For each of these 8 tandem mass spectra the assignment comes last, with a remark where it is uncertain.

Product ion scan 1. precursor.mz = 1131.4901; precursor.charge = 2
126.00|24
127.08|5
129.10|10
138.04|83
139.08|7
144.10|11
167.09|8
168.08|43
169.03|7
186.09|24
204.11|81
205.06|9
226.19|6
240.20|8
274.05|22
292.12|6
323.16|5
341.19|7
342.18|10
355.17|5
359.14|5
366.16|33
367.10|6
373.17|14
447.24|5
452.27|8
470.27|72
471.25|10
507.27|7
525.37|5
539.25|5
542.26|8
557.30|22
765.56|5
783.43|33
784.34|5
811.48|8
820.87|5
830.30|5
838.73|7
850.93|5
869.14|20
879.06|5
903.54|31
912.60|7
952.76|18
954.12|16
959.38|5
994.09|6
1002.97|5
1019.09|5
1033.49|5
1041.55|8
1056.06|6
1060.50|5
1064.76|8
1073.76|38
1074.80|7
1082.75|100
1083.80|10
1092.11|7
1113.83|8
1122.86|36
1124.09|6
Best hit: EKTPS[Phospho]PKEEDEEPESPPEK
ID confidence: probable
Modifications: phosphorylation on S5
Chemical formula: C92H145N22O42P
Species: Homo sapiens
Interpreted peaks: y1-H2O (129.10), b2-H2O (240.20), b3-H2O (341.19), b3-NH3 (342.18), y3-H2O (355.17), b3 (359.14), y3 (373.17), y4-H2O (452.27), y4 (470.27), y4 isotope (471.25), b5-H3PO4 (525.37), y5-H2O (539.25), y5 (557.30), y7 (783.43), y7 isotope (784.34), b7-H2O (830.30), y16-H3PO4++ (903.54), y8 (912.60), y16++ (952.76), y17-H3PO4++ (954.12), b8-H2O (959.38), y17++ (1002.97), y9 (1041.55), p-H3PO4++ (1082.75), p-H2O++ (1122.86)

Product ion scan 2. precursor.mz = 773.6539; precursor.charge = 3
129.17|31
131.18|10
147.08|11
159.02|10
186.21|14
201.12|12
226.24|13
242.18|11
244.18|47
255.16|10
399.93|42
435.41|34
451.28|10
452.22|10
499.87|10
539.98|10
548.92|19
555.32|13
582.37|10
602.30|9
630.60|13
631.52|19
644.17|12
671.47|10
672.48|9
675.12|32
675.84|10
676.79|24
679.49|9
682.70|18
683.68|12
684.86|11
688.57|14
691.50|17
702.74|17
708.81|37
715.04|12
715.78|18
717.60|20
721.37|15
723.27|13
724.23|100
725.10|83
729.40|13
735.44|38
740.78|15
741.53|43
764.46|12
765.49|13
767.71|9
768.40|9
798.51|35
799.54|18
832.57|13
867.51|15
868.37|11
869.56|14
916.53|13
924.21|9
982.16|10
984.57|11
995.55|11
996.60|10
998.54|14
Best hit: ASTDNS[Phospho]PSS[Phospho]KAEDAPAKEEPK
ID confidence: likely
Could also be: ASTDNS[Phospho]PS[Phospho]SKAEDAPAKEEPK (unlikely); AST[Phospho]DNSPSS[Phospho]KAEDAPAKEEPK (unlikely); ASTDNSPS[Phospho]S[Phospho]KAEDAPAKEEPK (unlikely)
Too few site-determining ions to place the modification firmly.
Species: Homo sapiens
Interpreted peaks for the leading candidate: y1-H2O (129.17), a2 (131.18), y1 (147.08), b2 (159.02), y2-H2O (226.24), b3-H2O (242.18), y2 (244.18), y7++ (399.93), y8++ (435.41), b13-H3PO4++ (676.79), y13-H3PO4++ (691.50), p-H2O+++ (767.71), y7 (798.51), y7 isotope (799.54), y15++ (832.57), y8 (869.56), y9 (984.57)

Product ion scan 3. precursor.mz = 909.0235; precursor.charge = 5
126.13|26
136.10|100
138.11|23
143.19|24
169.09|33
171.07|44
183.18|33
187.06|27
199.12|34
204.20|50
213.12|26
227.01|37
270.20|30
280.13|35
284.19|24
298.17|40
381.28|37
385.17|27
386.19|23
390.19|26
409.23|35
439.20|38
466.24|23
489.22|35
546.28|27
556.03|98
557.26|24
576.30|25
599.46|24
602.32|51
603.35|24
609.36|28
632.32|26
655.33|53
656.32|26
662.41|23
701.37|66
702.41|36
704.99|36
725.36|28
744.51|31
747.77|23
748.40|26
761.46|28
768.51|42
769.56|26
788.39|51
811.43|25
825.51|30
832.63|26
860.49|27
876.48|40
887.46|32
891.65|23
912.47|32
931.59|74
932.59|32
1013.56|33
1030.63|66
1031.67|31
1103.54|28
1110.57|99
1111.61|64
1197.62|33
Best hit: unidentified

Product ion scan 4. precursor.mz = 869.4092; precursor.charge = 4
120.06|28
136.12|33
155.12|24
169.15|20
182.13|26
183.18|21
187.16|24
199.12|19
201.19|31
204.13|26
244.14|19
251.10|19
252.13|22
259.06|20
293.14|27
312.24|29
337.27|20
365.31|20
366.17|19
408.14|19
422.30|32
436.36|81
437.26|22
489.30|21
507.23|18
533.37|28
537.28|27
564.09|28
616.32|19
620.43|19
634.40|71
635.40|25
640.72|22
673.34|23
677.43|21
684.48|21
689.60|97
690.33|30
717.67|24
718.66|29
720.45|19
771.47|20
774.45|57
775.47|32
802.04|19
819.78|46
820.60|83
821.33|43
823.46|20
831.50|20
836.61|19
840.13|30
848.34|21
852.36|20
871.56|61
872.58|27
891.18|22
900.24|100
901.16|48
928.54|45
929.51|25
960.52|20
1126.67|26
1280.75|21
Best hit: no peptide assigned

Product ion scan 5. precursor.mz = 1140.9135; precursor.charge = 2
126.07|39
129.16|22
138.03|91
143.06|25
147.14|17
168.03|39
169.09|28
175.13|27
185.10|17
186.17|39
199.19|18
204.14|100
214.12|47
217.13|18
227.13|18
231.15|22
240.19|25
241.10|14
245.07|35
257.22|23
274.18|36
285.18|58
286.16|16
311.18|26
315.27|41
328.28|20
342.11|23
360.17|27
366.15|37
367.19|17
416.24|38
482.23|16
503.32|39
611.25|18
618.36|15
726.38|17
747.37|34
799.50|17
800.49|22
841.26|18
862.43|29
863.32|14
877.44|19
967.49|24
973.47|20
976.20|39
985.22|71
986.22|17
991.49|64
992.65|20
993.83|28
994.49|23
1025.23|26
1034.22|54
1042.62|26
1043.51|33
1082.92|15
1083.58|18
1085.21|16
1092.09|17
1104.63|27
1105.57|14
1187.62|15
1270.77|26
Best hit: ESS[Phospho]EST[Phospho]NTT[Phospho]IEDEDTKVR
ID confidence: unlikely
Could also be: ESSES[Phospho]T[Phospho]NTT[Phospho]IEDEDTKVR (unlikely); ESS[Phospho]ESTNT[Phospho]T[Phospho]IEDEDTKVR (unlikely); ESS[Phospho]ES[Phospho]TNTT[Phospho]IEDEDTKVR (unlikely)
Too few site-determining ions to place the modification firmly.
Interpreted peaks for the leading candidate: y1 (175.13), b2 (217.13), y2 (274.18), b3-H2O (366.15), y4 (503.32), y5 (618.36), y6 (747.37), y7 (862.43), y7 isotope (863.32), y8-H2O (973.47), y8 (991.49), y8 isotope (992.65), p-H3PO4++ (1092.09), y9 (1104.63), y9 isotope (1105.57), y10-H3PO4 (1187.62)

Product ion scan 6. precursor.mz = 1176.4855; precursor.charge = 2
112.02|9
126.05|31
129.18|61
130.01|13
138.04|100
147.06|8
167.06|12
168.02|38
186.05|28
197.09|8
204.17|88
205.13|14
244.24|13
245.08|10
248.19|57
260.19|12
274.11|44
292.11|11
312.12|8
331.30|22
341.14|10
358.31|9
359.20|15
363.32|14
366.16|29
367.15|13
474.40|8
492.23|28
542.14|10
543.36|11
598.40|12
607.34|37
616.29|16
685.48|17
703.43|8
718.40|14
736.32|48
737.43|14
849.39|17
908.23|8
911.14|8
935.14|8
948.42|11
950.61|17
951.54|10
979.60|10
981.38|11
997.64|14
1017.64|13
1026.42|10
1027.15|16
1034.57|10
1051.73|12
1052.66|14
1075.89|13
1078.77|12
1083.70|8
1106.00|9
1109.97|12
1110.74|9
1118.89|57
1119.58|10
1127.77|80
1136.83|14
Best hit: SDGVKESS[Phospho]ESTNTTIEDEDTK
ID confidence: possible
Could also be: SDGVKES[Phospho]SESTNTTIEDEDTK (unlikely); SDGVKESSES[Phospho]TNTTIEDEDTK (unlikely); SDGVKESSEST[Phospho]NTTIEDEDTK (unlikely)
Too few site-determining ions to place the modification firmly.
Species: Homo sapiens
Interpreted peaks for the leading candidate: y1-H2O (129.18), y1 (147.06), y2 (248.19), b3 (260.19), b4-H2O (341.14), b4 (359.20), y3 (363.32), y4 (492.23), b6-H2O (598.40), y5 (607.34), b6 (616.29), b7 (703.43), y6 (736.32), y6 isotope (737.43), y7 (849.39), y17-H3PO4++ (948.42), b9-H2O (981.38), y17++ (997.64), p-H3PO4++ (1127.77)

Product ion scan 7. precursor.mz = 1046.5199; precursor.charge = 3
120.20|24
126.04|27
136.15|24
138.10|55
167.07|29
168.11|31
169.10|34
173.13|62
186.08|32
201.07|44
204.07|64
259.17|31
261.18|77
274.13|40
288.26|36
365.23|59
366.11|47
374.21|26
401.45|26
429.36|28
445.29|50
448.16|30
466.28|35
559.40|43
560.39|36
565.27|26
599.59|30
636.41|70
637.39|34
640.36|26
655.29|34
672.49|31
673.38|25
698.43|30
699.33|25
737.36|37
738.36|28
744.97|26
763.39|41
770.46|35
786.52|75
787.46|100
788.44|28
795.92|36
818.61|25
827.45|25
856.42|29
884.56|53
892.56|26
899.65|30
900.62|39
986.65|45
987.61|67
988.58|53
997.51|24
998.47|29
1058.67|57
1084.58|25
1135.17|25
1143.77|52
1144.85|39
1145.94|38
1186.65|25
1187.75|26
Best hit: no peptide assigned

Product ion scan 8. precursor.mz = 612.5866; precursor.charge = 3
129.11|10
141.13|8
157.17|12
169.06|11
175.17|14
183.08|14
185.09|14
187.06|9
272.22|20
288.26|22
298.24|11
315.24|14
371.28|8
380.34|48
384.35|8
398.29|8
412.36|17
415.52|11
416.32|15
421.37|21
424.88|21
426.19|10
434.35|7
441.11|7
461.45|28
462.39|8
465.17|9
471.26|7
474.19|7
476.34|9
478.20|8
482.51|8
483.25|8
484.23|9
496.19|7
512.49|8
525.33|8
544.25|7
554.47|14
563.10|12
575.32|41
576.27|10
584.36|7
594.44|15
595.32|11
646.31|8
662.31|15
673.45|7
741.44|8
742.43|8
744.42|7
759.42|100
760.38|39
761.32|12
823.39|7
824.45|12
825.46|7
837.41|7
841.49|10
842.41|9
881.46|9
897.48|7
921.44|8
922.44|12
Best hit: TSS[Phospho]KESS[Phospho]PIPSPTSDR
ID confidence: unlikely
Could also be: TS[Phospho]SKESS[Phospho]PIPSPTSDR (unlikely); TSSKES[Phospho]S[Phospho]PIPSPTSDR (unlikely); T[Phospho]SSKESS[Phospho]PIPSPTSDR (unlikely)
Too few site-determining ions to place the modification firmly.
Interpreted peaks for the leading candidate: y1-H2O (157.17), y1 (175.17), y2-H2O (272.22), y5++ (288.26), y7++ (380.34), y4 (478.20), b4 (484.23), y5 (575.32), y5 isotope (576.27), y6 (662.31), y7 (759.42), y7 isotope (760.38), y14++ (824.45)

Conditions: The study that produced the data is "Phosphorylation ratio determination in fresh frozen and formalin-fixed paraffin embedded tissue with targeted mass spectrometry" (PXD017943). The material is from Homo sapiens. Instrument used: Orbitrap Fusion Lumos. Fragment tolerance: 0.5 m/z.